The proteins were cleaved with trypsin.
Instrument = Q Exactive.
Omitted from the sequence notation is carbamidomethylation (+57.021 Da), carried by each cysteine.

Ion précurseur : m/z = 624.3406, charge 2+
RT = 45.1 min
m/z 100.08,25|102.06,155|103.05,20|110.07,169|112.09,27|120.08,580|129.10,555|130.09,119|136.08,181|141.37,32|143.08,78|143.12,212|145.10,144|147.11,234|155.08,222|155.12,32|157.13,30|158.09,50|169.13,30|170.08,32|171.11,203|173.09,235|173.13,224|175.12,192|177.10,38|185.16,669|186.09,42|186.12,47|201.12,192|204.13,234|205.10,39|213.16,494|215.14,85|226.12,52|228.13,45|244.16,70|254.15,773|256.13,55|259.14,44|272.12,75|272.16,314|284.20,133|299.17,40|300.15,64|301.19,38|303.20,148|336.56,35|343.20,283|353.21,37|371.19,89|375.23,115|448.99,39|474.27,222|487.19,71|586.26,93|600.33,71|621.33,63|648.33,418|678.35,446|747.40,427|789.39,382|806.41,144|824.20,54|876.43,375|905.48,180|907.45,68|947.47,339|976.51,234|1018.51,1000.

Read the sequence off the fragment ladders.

The 2+ precursor ion, m/z 624.3406, has neutral mass 1246.667 Da.

y-ion series, C-terminus onward, starting at 19.018 (water plus a proton):
y1 147.11: +128.09 = K
y2 204.13: +57.02 = G
y3 303.20: +99.07 = V
y5 474.27: +171.07 = a gap consistent with G + N
y6 621.33: +147.06 = F
y7 678.35: +57.02 = G
y8 806.41: +128.06 = Q
y9 905.48: +99.07 = V
y10 976.51: +71.03 = A
The last y ion falls 271.16 short of MH+, which corresponds to a gap, not read here

b series, N-terminal end first, starting from the mass of a proton (1.007):
b2 173.09: +172.08 = a gap consistent with A + T
b3 272.16: +99.07 = V
b4 343.20: +71.04 = A

That gives {172.08}VAVQGF{171.07}VGK; these steps do not settle the rest.

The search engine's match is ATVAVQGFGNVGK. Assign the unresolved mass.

AT accounts for the 172.08 gap (calc. 172.085).
GN accounts for the 171.07 gap (calc. 171.064).
Whole peptide: calculated 1246.667 Da, measured 1246.667.

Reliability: 0.99
Annotation: immonium F = 120.08, y1-H2O = 129.10, y1-NH3 = 130.09, a2 = 145.10, y1 = 147.11, b2-H2O = 155.08, b2 = 173.09, y2-H2O = 186.12, y2 = 204.13, a3 = 244.16, b3-H2O = 254.15, b3 = 272.16, int. AVQ = 299.17, y3 = 303.20, b4 = 343.20, y5 = 474.27, y6 = 621.33, y7 = 678.35, y8-NH3 = 789.39, y8 = 806.41, y9 = 905.48, y10 = 976.51